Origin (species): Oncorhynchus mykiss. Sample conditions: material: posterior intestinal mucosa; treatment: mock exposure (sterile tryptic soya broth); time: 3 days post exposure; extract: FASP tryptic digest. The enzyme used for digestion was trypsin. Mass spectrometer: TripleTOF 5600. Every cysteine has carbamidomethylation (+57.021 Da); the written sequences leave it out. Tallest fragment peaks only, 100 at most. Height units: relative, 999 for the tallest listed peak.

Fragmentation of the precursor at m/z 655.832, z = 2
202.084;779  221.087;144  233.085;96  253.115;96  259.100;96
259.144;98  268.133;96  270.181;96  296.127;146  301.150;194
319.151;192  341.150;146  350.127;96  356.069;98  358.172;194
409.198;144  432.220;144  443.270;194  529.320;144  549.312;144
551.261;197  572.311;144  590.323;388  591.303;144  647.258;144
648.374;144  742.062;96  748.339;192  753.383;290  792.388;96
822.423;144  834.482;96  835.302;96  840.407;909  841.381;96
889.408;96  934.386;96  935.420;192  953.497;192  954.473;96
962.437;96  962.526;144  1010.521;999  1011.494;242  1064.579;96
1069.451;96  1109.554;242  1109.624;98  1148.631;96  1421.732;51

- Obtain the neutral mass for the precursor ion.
  Subtract 1.00728 from the m/z and multiply the result by 2: 1309.649 Da.

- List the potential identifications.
  1. SNVGLSYGTLDGK (very high)

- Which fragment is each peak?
  590.32: y(6), 753.38: y(7), 840.41: y(8), 953.50: y(9), 1010.52: y(10), 202.08: b(2), 301.15: b(3), 358.17: b(4), 572.31: y(6)-H2O, 341.15: b(4)-NH3, 270.18: int VGL

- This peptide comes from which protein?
  Tensin 1 (A0A8C7V5G3), residues 1277 to 1289 (other genes whose proteins hold it: 9).

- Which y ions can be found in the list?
  y6, y7, y8, y9 and y10.